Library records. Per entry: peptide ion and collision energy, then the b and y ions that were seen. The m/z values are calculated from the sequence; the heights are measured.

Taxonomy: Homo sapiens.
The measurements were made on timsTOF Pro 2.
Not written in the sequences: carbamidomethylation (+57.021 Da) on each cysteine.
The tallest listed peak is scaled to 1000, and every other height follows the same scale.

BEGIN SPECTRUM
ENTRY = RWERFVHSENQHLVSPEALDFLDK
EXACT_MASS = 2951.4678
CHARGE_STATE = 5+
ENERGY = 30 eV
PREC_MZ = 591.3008
m/z	Intensität	Zuordnung
262.140	676	y(2)
375.224	605	y(3)
375.705	476	y(6)++
437.738	611	b(6)++
506.267	805	b(7)++
522.292	357	y(4)
524.271	519	y(9)++
614.305	357	b(9)++
617.322	703	y(11)++
637.319	1000	y(5)
671.326	362	b(10)++
673.864	384	y(12)++
735.355	465	b(11)++
742.393	146	y(13)++
750.403	654	y(6)
803.885	400	b(12)++
821.440	368	y(7)
863.444	384	y(15)++
909.961	411	b(14)++
927.965	487	y(16)++
950.483	211	y(8)
953.477	573	b(15)++
971.481	335	y(17)++
1040.011	373	y(18)++
1066.525	303	b(17)++
1089.545	76	y(19)++
1102.043	319	b(18)++
END SPECTRUM

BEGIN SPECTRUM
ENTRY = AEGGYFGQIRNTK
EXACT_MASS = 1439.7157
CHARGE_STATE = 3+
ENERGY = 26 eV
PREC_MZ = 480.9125
m/z	Intensität	Zuordnung
408.738	630	y(7)++
482.272	650	y(8)++
518.305	227	y(4)
540.267	498	b(10)++
563.804	635	y(9)++
620.825	1000	y(11)++
631.389	384	y(5)
816.469	532	y(7)
963.537	502	y(8)
END SPECTRUM

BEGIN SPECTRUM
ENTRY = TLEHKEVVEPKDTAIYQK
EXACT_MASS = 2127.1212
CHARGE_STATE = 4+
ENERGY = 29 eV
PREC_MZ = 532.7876
m/z	Intensität	Zuordnung
275.171	569	y(2)
305.171	856	b(5)++
344.182	308	b(3)
369.693	892	b(6)++
419.227	779	b(7)++
438.235	759	y(3)
481.241	723	b(4)
483.766	723	y(8)++
532.293	672	y(9)++
533.282	805	b(9)++
551.319	426	y(4)
609.336	256	b(5)
622.356	831	y(5)
646.348	1000	y(11)++
695.882	523	y(12)++
703.370	338	b(12)++
723.404	713	y(6)
738.378	426	b(6)
760.404	446	y(13)++
789.412	533	b(14)++
824.451	733	y(14)++
837.446	395	b(7)
838.430	405	y(7)
845.954	636	b(15)++
936.515	328	b(8)
966.525	420	y(8)
1063.578	190	y(9)
1065.557	974	b(9)
END SPECTRUM

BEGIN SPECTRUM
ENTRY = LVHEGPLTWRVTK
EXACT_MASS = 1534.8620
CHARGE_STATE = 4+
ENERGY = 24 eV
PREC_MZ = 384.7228
m/z	Intensität	Zuordnung
395.732	657	y(6)++
479.261	491	b(4)
503.330	926	y(4)
536.283	667	b(5)
595.327	750	b(10)++
633.336	1000	b(6)
662.362	491	y(11)++
689.409	676	y(5)
746.420	676	b(7)
790.457	417	y(6)
903.541	519	y(7)
END SPECTRUM

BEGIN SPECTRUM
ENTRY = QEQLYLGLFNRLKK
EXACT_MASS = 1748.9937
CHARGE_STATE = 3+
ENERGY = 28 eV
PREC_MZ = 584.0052
m/z	Intensität	Zuordnung
386.167	300	b(3)
388.292	274	y(3)
488.309	357	y(8)++
499.251	146	b(4)
544.851	286	y(9)++
626.382	1000	y(10)++
658.436	312	y(5)
682.924	446	y(11)++
738.404	243	b(12)++
746.954	929	y(12)++
775.398	154	b(6)
802.451	186	b(13)++
805.504	263	y(6)
811.475	286	y(13)++
975.610	214	y(8)
1251.757	94	y(10)
END SPECTRUM

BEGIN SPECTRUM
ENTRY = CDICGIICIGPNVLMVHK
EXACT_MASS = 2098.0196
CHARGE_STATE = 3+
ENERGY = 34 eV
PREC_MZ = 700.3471
m/z	Intensität	Zuordnung
276.065	605	b(2)
284.172	361	y(2)
383.240	340	y(3)
389.149	755	b(3)
469.268	952	y(8)++
497.779	1000	y(9)++
514.281	687	y(4)
554.321	769	y(10)++
606.201	544	b(5)
627.365	667	y(5)
634.336	891	y(11)++
690.878	959	y(12)++
719.285	633	b(6)
726.433	884	y(6)
747.420	667	y(13)++
775.931	612	y(14)++
832.369	524	b(7)
840.476	463	y(7)
855.946	422	y(15)++
937.529	782	y(8)
992.400	619	b(8)
994.550	660	y(9)
1107.634	469	y(10)
1162.505	476	b(10)
1267.665	544	y(11)
1373.601	265	b(12)
END SPECTRUM

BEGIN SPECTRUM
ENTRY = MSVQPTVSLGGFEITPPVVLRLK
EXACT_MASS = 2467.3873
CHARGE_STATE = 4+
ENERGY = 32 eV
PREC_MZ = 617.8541
m/z	Intensität	Zuordnung
318.148	125	b(3)
412.789	178	y(7)++
446.207	197	b(4)
461.316	1000	y(8)++
511.840	146	y(9)++
529.382	29	y(4)
543.260	143	b(5)
568.382	109	y(10)++
628.450	418	y(5)
632.903	175	y(11)++
644.307	113	b(6)
706.437	166	y(12)++
727.519	135	y(6)
734.948	366	y(13)++
743.376	97	b(7)
763.459	186	y(14)++
820.001	179	y(15)++
824.572	208	y(7)
830.408	101	b(8)
863.517	131	y(16)++
921.624	477	y(8)
943.492	140	b(9)
1012.101	71	y(19)++
1022.672	110	y(9)
1057.535	105	b(11)
1135.756	146	y(10)
1204.603	49	b(12)
1264.799	94	y(11)
1446.730	77	b(14)
1525.910	42	y(14)
END SPECTRUM

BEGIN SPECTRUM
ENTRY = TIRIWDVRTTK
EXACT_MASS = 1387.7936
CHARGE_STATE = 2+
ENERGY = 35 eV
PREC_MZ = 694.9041
m/z	Intensität	Zuordnung
215.139	259	b(2)
349.208	292	y(3)
484.324	551	b(4)
604.378	1000	y(5)
670.404	504	b(5)
719.405	356	y(6)
785.430	394	b(6)
1018.568	245	y(8)
END SPECTRUM

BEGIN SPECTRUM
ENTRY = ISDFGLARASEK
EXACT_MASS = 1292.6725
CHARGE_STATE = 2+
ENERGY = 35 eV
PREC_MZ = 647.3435
m/z	Intensität	Zuordnung
316.150	565	b(3)
434.225	835	y(4)
463.219	356	b(4)
590.326	1000	y(5)
774.447	278	y(7)
831.468	548	y(8)
860.462	826	b(8)
978.537	870	y(9)
1018.532	530	b(10)
1093.564	530	y(10)
1147.574	765	b(11)
1180.596	209	y(11)
END SPECTRUM

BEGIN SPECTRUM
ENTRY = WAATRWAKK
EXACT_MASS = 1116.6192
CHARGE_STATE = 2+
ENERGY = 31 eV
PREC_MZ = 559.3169
m/z	Intensität	Zuordnung
258.124	425	b(2)
275.208	729	y(2)
329.161	514	b(3)
346.245	674	y(3)
532.324	199	y(4)
586.310	525	b(5)
789.473	1000	y(6)
843.426	520	b(7)
860.510	508	y(7)
931.547	326	y(8)
971.521	453	b(8)
END SPECTRUM

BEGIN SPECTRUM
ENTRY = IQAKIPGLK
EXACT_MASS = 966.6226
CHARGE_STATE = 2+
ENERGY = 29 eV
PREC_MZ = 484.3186
m/z	Intensität	Zuordnung
242.150	181	b(2)
260.197	171	y(2)
313.187	109	b(3)
317.218	236	y(3)
414.271	1000	y(4)
441.282	242	b(4)
527.355	204	y(5)
554.366	330	b(5)
651.419	152	b(6)
655.450	149	y(6)
708.440	168	b(7)
726.487	859	y(7)
821.524	171	b(8)
854.546	95	y(8)
END SPECTRUM

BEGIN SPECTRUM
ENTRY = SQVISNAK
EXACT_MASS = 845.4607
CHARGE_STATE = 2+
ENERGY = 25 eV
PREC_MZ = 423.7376
m/z	Intensität	Zuordnung
332.193	459	y(3)
419.225	421	y(4)
532.309	732	y(5)
629.325	383	b(6)
631.377	1000	y(6)
759.436	306	y(7)
END SPECTRUM